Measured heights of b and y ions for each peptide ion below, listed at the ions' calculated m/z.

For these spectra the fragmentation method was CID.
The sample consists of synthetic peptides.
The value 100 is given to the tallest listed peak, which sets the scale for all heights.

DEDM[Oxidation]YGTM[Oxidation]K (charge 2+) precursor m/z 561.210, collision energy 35
226.61 <3> = y4++
245.08 <33> = b2
294.15 <10> = y2
360.10 <16> = b3
381.66 <4> = y6++
395.20 <14> = y3
439.18 <33> = y7++
452.22 <61> = y4
503.70 <22> = y8++
507.14 <46> = b4
615.28 <54> = y5
670.20 <23> = b5
727.22 <10> = b6
762.32 <19> = y6
828.27 <5> = b7
877.34 <100> = y7
975.31 <22> = b8

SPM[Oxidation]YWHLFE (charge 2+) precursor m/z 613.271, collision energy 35
185.09 <3> = b2
295.13 <48> = y2
332.13 <7> = b3
366.18 <3> = y5++
408.21 <10> = y3
409.67 <27> = b6++
447.71 <6> = y6++
466.21 <87> = b7++
495.19 <30> = b4
521.23 <34> = y7++
539.74 <100> = b8++
545.27 <48> = y4
569.75 <98> = y8++
681.27 <21> = b5
731.35 <50> = y5
818.33 <49> = b6
894.41 <72> = y6
931.41 <94> = b7
1041.45 <30> = y7
1078.48 <52> = b8
1138.50 <1> = y8

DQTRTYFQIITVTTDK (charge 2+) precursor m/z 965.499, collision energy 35
345.14 <3> = b3
363.19 <9> = y3
445.76 <4> = y8++
464.24 <21> = y4
501.24 <5> = b4
509.79 <1> = y9++
520.74 <5> = b8++
563.30 <12> = y5
577.29 <8> = b9++
583.33 <4> = y10++
602.29 <3> = b5
633.83 <3> = b10++
664.35 <24> = y6
684.35 <7> = b11++
715.38 <4> = y12++
733.89 <3> = b12++
765.35 <9> = b6
777.44 <16> = y7
784.41 <7> = b13++
793.43 <5> = y13++
834.93 <5> = b14++
843.96 <7> = y14++
890.52 <18> = y8
892.45 <12> = b15++
907.99 <100> = y15++
912.42 <24> = b7
1018.58 <3> = y9
1040.48 <22> = b8
1153.56 <33> = b9
1165.65 <9> = y10
1266.65 <41> = b10
1328.71 <4> = y11
1367.70 <16> = b11
1429.76 <5> = y12
1466.76 <45> = b12
1567.81 <14> = b13
1668.86 <8> = b14
1686.91 <3> = y14
1783.89 <20> = b15

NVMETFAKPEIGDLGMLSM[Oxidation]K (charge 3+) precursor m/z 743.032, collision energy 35
214.12 <2> = b2
294.15 <1> = y2
345.16 <4> = b3
381.18 <6> = y3
398.21 <1> = y7++
474.20 <3> = b4
484.23 <2> = y9++
494.26 <4> = y4
509.75 <2> = b9++
540.78 <7> = y10++
574.28 <1> = b10++
575.25 <5> = b5
605.30 <2> = y11++
625.30 <6> = y5
630.82 <3> = b11++
653.82 <19> = y12++
659.33 <3> = b12++
682.33 <20> = y6
716.84 <11> = b13++
717.87 <22> = y13++
722.32 <11> = b6
753.39 <10> = y14++
773.38 <3> = b14++
793.35 <7> = b7
795.41 <5> = y7
801.90 <6> = b15++
826.92 <13> = y15++
867.42 <5> = b16++
877.45 <23> = y16++
910.44 <5> = y8
921.45 <5> = b8
923.96 <4> = b17++
941.97 <28> = y17++
967.46 <9> = y9
1007.49 <100> = y18++
1018.50 <1> = b9
1040.99 <4> = b19++
1147.55 <1> = b10
1306.64 <2> = y12

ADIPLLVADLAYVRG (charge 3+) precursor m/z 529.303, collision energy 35
187.07 <3> = b2
232.14 <10> = y2
247.64 <4> = y4++
283.16 <6> = y5++
300.16 <14> = b3
331.21 <31> = y3
339.70 <4> = y6++
397.21 <22> = b4
432.73 <35> = y8++
482.27 <46> = y9++
494.27 <100> = y4
510.29 <10> = b5
538.81 <3> = y10++
565.31 <49> = y5
595.35 <1> = y11++
623.38 <35> = b6
643.88 <62> = y12++
678.39 <19> = y6
700.42 <17> = y13++
722.44 <36> = b7
755.94 <7> = b14++
793.48 <19> = b8
864.46 <4> = y8
908.51 <15> = b9
1021.59 <4> = b10
1092.63 <4> = b11

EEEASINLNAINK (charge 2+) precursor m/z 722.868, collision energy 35
259.09 <2> = b2
261.16 <13> = y2
374.24 <14> = y3
388.14 <2> = b3
445.28 <17> = y4
459.17 <3> = b4
529.30 <7> = y10++
546.20 <21> = b5
559.32 <40> = y5
593.82 <3> = y11++
658.35 <10> = y12++
659.29 <36> = b6
672.40 <22> = y6
773.33 <8> = b7
786.45 <100> = y7
886.42 <21> = b8
899.53 <41> = y8
986.56 <11> = y9
1000.46 <10> = b9
1057.60 <6> = y10
1071.50 <11> = b10
1184.58 <20> = b11
1186.64 <3> = y11
1298.62 <8> = b12
1315.69 <2> = y12

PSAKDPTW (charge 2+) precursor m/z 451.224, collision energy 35
185.09 <21> = b2
205.10 <90> = y1
256.13 <3> = b3
306.14 <10> = y2
349.18 <48> = b7++
359.18 <41> = y6++
384.22 <14> = b4
402.70 <7> = y7++
403.20 <45> = y3
499.25 <45> = b5
518.22 <10> = y4
646.32 <10> = y5
697.35 <100> = b7
717.36 <76> = y6
804.39 <62> = y7

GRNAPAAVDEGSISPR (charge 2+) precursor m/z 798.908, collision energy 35
328.17 <2> = b3
359.20 <1> = y3
399.21 <100> = b4
426.72 <1> = b9++
472.29 <1> = y4
480.24 <2> = y9++
559.32 <3> = y5
599.81 <2> = y12++
616.34 <13> = y6
638.34 <2> = b7
737.41 <4> = b8
745.38 <41> = y7
770.40 <2> = y15++
852.43 <40> = b9
860.41 <5> = y8
959.48 <3> = y9
981.47 <9> = b10
1030.52 <3> = y10
1101.55 <1> = y11
1198.61 <15> = y12
1238.61 <3> = b13
1269.64 <3> = y13
1325.64 <3> = b14
1383.69 <4> = y14
1422.70 <1> = b15

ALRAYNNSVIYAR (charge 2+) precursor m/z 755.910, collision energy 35
246.16 <8> = y2
341.23 <23> = b3
354.71 <1> = y6++
409.22 <23> = y3
412.27 <6> = b4
445.73 <6> = b8++
468.75 <3> = y8++
495.26 <5> = b9++
522.30 <28> = y4
550.28 <3> = y9++
551.80 <11> = b10++
575.33 <6> = b5
585.80 <5> = y10++
621.37 <14> = y5
633.34 <4> = b11++
663.85 <18> = y11++
668.85 <9> = b12++
689.37 <14> = b6
708.40 <33> = y6
720.39 <20> = y12++
803.42 <10> = b7
822.45 <24> = y7
890.45 <15> = b8
936.49 <52> = y8
989.52 <71> = b9
1099.55 <66> = y9
1102.60 <81> = b10
1170.59 <100> = y10
1265.66 <24> = b11
1336.70 <49> = b12

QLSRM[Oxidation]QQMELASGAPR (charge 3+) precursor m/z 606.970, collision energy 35
242.15 <4> = b2
243.15 <2> = b4++
244.13 <2> = y5++
272.17 <12> = y2
343.21 <12> = y3
380.69 <6> = b6++
400.23 <84> = y4
444.72 <12> = b7++
466.24 <2> = y9++
485.28 <4> = b4
487.26 <100> = y5
510.24 <14> = b8++
530.27 <4> = y10++
558.30 <100> = y6
574.76 <51> = b9++
594.30 <8> = y11++
631.30 <69> = b10++
632.32 <4> = b5
666.82 <51> = b11++
667.81 <45> = y12++
671.38 <45> = y7
710.34 <65> = b12++
738.85 <10> = b13++
745.86 <4> = y13++
760.38 <4> = b6
774.37 <27> = b14++
789.38 <35> = y14++
800.43 <24> = y8
822.90 <2> = b15++
845.92 <4> = y15++
888.44 <4> = b7
931.47 <12> = y9
1019.48 <2> = b8

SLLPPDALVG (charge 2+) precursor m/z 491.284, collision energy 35
175.11 <18> = y2
201.12 <25> = b2
288.19 <7> = y3
314.21 <61> = b3
359.23 <14> = y4
411.26 <11> = b4
474.26 <50> = y5
571.31 <11> = y6
623.34 <29> = b6
668.36 <100> = y7
694.38 <7> = b7
781.45 <7> = y8
807.46 <46> = b8

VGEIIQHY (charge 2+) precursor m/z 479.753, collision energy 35
157.10 <14> = b2
182.08 <17> = y1
280.64 <7> = y4++
286.14 <40> = b3
319.14 <25> = y2
389.22 <30> = b7++
399.22 <42> = b4
401.71 <7> = y6++
430.22 <21> = y7++
447.20 <40> = y3
512.31 <17> = b5
560.28 <100> = y4
640.37 <24> = b6
673.37 <54> = y5
777.43 <28> = b7
802.41 <23> = y6
859.43 <32> = y7